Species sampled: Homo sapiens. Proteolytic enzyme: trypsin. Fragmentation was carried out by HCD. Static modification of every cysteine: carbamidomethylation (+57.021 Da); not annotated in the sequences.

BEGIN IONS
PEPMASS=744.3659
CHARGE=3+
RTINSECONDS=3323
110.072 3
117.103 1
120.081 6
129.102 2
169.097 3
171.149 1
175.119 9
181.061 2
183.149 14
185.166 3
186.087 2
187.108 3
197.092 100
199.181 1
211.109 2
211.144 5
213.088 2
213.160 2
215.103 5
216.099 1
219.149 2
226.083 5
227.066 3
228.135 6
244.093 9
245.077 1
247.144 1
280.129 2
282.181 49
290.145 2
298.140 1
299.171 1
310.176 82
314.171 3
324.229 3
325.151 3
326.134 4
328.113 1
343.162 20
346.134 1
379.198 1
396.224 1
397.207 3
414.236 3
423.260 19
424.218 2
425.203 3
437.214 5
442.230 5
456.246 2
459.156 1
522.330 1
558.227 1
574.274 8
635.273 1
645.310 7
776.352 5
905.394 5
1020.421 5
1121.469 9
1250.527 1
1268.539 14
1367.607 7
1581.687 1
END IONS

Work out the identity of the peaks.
{"y1 +R": 175.119, "y2 +D": 290.145, "y3 +F": 437.214, "y4 +H": 574.274, "y5 +A": 645.310, "y6 +M": 776.352, "y7 +E": 905.394, "y8 +D": 1020.421, "y9 +T": 1121.469, "y10 +F": 1268.539, "y11 +V": 1367.607, "b2 +[Acetyl]-GP": 197.092, "b3 +L": 310.176, "b4 +L": 423.260, "b5 +V": 522.330, "y10-H2O": 1250.527, "a2": 169.097, "a3": 282.181, "internal-PL-CO": 183.149, "internal-LV-CO": 185.166, "internal-DV-CO": 187.108, "internal-PL": 211.144, "internal-LV": 213.160, "internal-DV": 215.103, "internal-QD-CO": 216.099, "internal-VF-CO": 219.149, "internal-DE-H2O": 227.066, "internal-VQ": 228.135, "internal-QD": 244.093, "internal-DE": 245.077, "internal-VF": 247.144, "internal-DVV": 314.171, "internal-PLL": 324.229, "internal-VQD": 343.162, "internal-VQDV": 442.230, "internal-LVQD": 456.246, "immonium H": 110.072, "immonium F": 120.081}

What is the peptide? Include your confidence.
[Acetyl]-GPLLVQDVVFTDEMAHFDR 0.99

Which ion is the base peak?
m/z 197.092 is assigned as b2, that is, the first 2 residues (GP), charge 1+.

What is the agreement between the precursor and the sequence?
The expected m/z is 744.3649, making the error +1.4 ppm.

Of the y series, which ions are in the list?
y1, y2, y3, y4, y5, y6, y7, y8, y9, y10 and y11.